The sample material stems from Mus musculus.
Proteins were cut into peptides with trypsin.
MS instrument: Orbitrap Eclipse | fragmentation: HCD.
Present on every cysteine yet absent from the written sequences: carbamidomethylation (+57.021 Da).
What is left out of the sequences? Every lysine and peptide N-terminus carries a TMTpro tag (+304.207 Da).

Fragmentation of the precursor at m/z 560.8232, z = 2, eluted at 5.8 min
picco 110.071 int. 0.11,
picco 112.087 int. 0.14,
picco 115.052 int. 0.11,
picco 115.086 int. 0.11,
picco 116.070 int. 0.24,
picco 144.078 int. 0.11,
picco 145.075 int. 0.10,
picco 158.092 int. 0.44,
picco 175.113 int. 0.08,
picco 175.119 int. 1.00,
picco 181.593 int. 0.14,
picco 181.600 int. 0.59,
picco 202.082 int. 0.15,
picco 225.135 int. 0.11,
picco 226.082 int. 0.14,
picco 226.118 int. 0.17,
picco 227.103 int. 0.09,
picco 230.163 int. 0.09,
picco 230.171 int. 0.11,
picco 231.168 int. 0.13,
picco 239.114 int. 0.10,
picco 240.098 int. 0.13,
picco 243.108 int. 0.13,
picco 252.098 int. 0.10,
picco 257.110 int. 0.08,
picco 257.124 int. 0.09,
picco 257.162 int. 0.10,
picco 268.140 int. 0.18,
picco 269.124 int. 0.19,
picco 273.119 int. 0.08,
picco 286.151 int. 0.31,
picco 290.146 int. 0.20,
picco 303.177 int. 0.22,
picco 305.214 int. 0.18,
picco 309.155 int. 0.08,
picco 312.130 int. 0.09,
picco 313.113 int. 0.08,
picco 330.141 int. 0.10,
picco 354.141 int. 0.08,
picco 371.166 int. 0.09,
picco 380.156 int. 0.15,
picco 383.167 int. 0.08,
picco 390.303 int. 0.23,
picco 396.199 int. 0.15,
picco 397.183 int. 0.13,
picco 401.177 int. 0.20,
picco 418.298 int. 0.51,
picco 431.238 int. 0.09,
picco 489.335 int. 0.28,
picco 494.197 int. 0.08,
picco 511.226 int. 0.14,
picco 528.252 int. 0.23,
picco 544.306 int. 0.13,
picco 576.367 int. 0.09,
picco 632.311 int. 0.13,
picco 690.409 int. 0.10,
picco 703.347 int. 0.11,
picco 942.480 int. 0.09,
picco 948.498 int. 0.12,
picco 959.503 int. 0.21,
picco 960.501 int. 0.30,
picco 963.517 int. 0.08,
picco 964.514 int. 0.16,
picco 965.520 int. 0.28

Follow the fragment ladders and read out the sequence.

The precursor sits at m/z 560.8232 with charge 2+, so the neutral mass is 1119.632 Da.

y ladder from the C-terminus, baseline water + proton = 19.018:
y1 175.119: +156.101 = R
y2 303.177: +128.058 = Q
y3 431.238: +128.061 = Q
y5 632.311: +201.073 = possibly N + S (order not shown)
y6 703.347: +71.036 = A
Delta mass, final y ion to intact peptide (MH+): 417.29 = L/I with the terminal +304.21

b series read N-terminus first; origin at a proton (1.007):
b1 418.298: +417.291 = L/I with the terminal +304.21
b2 489.335: +71.037 = A
b3 576.367: +87.032 = S
b4 690.409: +114.042 = N
From the final b ion to the full peptide (MH+, water subtracted): 412.22 = an unassigned stretch

Match = IASNQQR, mass (calc.) = 1119.632 Da. Caveat: nothing in these steps tells L from I.

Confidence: very strong, 98%
Fragment ions:
112.087,imm. R-NH3
158.092,y1-NH3+
175.119,y1+
273.119,ASN internal
286.151,y2-NH3+
303.177,y2+
305.214,tag ion
312.130,SNQ-H2O internal
330.141,SNQ internal
371.166,NQQ internal
390.303,a1+
401.177,ASNQ internal
418.298,b1+
431.238,y3+
489.335,b2+
528.252,y4-NH3+
576.367,b3+
632.311,y5+
690.409,b4+
703.347,y6+